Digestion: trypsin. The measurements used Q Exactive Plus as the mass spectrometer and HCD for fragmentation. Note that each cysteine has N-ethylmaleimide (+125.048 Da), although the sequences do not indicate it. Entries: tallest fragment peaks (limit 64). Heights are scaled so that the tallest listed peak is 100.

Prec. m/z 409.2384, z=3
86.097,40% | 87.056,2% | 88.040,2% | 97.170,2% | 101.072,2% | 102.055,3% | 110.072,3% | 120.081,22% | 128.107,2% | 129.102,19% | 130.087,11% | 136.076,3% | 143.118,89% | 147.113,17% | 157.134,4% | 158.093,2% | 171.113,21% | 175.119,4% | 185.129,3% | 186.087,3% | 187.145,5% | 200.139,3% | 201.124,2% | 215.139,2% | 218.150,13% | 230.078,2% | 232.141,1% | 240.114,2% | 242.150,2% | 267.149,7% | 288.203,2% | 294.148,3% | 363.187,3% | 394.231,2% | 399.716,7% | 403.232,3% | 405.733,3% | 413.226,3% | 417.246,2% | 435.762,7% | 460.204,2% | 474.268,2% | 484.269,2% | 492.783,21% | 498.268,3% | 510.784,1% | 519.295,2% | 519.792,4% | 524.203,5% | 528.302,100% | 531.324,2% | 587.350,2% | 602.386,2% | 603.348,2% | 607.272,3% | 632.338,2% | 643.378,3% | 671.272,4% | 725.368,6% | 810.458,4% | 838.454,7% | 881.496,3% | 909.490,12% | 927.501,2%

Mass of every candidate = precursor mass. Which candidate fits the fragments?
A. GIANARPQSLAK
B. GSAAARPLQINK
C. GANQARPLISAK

Answer: A, GIANARPQSLAK. Matched ions (b and y): 8 for A, 1 for B and 2 for C.

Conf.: near certain
Explained peaks: 86.10 -> imm(L/I), 87.06 -> imm(N), 101.07 -> imm(Q), 129.10 -> y1-H2O, 130.09 -> y1-NH3, 143.12 -> a2, 147.11 -> y1, 157.13 -> IA-CO internal, 158.09 -> AN-CO internal, 171.11 -> b2, 185.13 -> IA internal, 186.09 -> AN internal, 200.14 -> y2-H2O, 201.12 -> y2-NH3, 218.15 -> y2, 242.15 -> b3, 403.23 -> precursor-H2O+++, 413.23 -> ANAR internal, 435.76 -> y8++, 484.27 -> y9-NH3++, 492.78 -> y9++, 519.30 -> y10-H2O++, 519.79 -> y10-NH3++, 528.30 -> y10++, 643.38 -> y6